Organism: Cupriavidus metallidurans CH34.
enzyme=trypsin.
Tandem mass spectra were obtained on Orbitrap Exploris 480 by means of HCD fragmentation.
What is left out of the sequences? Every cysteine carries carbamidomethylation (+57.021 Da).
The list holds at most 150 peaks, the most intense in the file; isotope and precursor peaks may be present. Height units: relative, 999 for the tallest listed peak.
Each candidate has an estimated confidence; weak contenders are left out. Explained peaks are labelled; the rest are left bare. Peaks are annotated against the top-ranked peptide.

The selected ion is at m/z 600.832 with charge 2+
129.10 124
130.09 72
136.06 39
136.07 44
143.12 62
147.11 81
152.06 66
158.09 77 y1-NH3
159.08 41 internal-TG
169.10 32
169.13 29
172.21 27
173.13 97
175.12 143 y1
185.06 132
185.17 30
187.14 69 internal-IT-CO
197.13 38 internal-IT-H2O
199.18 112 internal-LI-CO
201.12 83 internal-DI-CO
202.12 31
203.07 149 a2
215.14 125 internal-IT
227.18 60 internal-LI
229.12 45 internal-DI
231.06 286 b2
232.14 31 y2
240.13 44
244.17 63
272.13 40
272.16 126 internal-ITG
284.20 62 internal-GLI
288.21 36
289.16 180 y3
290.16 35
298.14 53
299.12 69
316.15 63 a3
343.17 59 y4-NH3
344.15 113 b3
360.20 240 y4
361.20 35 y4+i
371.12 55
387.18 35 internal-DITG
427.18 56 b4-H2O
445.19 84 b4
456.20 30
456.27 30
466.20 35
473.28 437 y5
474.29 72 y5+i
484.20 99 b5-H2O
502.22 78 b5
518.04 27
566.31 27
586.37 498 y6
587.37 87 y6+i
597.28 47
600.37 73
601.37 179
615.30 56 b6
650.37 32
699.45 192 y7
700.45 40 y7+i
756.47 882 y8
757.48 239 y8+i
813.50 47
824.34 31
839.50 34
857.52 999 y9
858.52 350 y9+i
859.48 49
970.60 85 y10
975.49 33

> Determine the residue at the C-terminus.
R = arginine.

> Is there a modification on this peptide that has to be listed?
Modifications to report: none.

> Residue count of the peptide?
Peptide length = 12 residues.

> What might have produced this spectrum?
DDITGLILAGGR [confident]

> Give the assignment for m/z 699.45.
The peak at m/z 699.45 belongs to y7, i.e. the last 7 residues (LILAGGR), charge 1+.

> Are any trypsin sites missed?
No.

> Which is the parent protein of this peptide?
Molybdenum cofactor guanylyltransferase (mobA, Q1LKK7), residues 5 to 16.